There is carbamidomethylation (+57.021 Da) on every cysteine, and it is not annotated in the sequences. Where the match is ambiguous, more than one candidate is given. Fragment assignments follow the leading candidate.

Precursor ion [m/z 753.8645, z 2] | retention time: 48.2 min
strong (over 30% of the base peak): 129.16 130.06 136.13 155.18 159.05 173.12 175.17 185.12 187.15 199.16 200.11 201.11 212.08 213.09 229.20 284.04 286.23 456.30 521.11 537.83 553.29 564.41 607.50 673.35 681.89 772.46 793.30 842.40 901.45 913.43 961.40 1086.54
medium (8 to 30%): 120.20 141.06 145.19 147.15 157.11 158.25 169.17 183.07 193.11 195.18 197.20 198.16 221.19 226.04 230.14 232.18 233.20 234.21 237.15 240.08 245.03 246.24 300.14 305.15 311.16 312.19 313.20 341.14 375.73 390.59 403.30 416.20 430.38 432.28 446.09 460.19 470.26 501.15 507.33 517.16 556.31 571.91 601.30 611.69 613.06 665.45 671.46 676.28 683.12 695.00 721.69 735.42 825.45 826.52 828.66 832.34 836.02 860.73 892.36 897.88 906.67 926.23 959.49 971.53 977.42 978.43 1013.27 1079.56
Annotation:
- y1-H2O, 157.11
- y1, 175.17
- a2, 201.11
- b2, 229.20
- b3, 300.14
- y4, 507.33
- y5, 564.41
- b6, 601.30
- y6, 665.45
- y7, 793.30
- b8-NH3, 825.45
- b8, 842.40
- y8, 906.67
- y9, 977.42
- y9 M+1, 978.43
Sequences that fit:
* LDAETALQTGM(ox)ANR	90%
Modifications: oxidation on M11
Molecular formula: C60H103N19O24S
Precursor error: +0.0 ppm
Cleavages seen: 9 of 13
Taxon: Mycolicibacterium smegmatis
Observed mass: 1505.714 Da
Stretches of unproven order: L1-D2, E4-T5, M11-N13

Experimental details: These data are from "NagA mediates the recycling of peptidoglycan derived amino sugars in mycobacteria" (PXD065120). Origin (species): Mycolicibacterium smegmatis. Recorded for this sample: material: whole cells; medium: Middlebrook 7H9; time: mid-exponential phase (OD600 0.8); genotype: nagA deletion mutant. Proteins were proteolysed with trypsin. MS/MS acquired on Orbitrap Fusion. The fragment scans are low resolution (about ±0.5 m/z).